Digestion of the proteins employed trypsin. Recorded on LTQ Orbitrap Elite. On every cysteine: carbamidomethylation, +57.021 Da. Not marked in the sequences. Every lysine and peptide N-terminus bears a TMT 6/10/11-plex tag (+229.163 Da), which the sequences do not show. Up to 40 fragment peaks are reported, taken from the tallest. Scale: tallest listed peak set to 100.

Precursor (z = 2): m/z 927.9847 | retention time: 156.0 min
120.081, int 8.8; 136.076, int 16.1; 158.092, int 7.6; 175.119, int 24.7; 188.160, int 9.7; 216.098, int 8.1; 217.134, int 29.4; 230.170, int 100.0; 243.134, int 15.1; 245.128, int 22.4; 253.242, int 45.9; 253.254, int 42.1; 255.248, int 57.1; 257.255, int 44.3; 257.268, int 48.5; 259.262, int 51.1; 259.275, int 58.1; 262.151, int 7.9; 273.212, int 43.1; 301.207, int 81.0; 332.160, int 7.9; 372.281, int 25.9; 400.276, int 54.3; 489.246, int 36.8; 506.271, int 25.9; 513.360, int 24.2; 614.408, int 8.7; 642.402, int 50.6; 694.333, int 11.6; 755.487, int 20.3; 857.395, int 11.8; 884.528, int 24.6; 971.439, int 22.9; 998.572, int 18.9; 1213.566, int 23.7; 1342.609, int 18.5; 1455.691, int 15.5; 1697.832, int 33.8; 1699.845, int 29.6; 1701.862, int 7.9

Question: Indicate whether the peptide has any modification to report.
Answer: No, there is none to report.

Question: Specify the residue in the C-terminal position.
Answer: The residue is arginine (R).

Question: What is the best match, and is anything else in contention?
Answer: AVIELENYGMPFSR
Conf.: 99%

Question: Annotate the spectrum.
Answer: [(175.119, "y1"), (262.151, "y2"), (506.271, "y4"), (694.333, "y6"), (857.395, "y7"), (971.439, "y8"), (1213.566, "y10"), (1342.609, "y11"), (1455.691, "y12"), (301.207, "b1"), (400.276, "b2"), (513.360, "b3"), (642.402, "b4"), (755.487, "b5"), (884.528, "b6"), (998.572, "b7"), (158.092, "y1-NH3"), (489.246, "y4-NH3"), (273.212, "a1"), (372.281, "a2"), (614.408, "a4"), (217.134, "PF-CO internal"), (243.134, "IE internal"), (245.128, "PF internal"), (332.160, "PFS internal"), (120.081, "imm(F)"), (136.076, "imm(Y)"), (230.170, "cleaved tag")]

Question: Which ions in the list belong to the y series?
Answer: y1, y2, y4, y6, y7, y8, y10, y11 and y12.

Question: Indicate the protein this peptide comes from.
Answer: Succinate dehydrogenase (Ubiquinone) flavoprotein subunit (MGAL_10B018239, A0A8B6D2H6), residues 152 to 165.